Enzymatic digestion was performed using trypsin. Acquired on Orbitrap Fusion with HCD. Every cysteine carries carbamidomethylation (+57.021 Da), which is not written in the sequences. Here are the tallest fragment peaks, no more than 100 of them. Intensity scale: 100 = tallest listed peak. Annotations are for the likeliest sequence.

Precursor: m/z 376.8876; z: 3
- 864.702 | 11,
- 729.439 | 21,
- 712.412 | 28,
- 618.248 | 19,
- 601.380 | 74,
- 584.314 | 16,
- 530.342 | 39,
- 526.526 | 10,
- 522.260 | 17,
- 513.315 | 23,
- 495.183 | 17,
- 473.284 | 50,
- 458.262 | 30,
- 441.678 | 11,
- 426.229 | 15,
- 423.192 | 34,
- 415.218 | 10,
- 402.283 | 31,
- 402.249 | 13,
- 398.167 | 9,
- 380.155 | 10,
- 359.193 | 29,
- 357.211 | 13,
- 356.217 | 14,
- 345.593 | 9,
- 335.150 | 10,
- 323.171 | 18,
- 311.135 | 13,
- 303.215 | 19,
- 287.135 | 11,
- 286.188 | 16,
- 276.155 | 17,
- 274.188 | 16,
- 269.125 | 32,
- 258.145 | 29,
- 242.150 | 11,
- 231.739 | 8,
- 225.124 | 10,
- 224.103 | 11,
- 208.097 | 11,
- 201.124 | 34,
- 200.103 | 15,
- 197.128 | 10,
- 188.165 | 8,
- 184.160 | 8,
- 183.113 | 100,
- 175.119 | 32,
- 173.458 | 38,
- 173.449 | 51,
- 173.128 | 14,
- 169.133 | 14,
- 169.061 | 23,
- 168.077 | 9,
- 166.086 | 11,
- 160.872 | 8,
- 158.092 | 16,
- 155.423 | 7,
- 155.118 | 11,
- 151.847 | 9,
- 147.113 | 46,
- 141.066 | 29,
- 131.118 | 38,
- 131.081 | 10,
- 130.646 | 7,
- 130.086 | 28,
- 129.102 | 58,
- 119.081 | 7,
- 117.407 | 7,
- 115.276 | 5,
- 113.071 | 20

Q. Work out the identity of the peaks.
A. {"y1": 147.113, "y2": 303.215, "y3": 402.283, "y4": 530.342, "y5": 601.380, "y6": 729.439, "b2": 242.150, "y1-H2O": 129.102, "y1-NH3": 130.086, "y2-NH3": 286.188, "y4-NH3": 513.315, "y6-NH3": 712.412, "b2-NH3": 225.124, "int. QGT-H2O": 269.125, "int. QGT": 287.135}

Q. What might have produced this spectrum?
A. LQGTQAQVRK
Conf.: almost certain
Close rivals: none found

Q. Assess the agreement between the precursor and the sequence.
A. -0.1 ppm, based on a calculated m/z of 376.8876.

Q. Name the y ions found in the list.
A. y1, y2, y3, y4, y5 and y6.

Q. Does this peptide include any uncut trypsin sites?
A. 1 altogether: after R9.

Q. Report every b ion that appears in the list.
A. b2.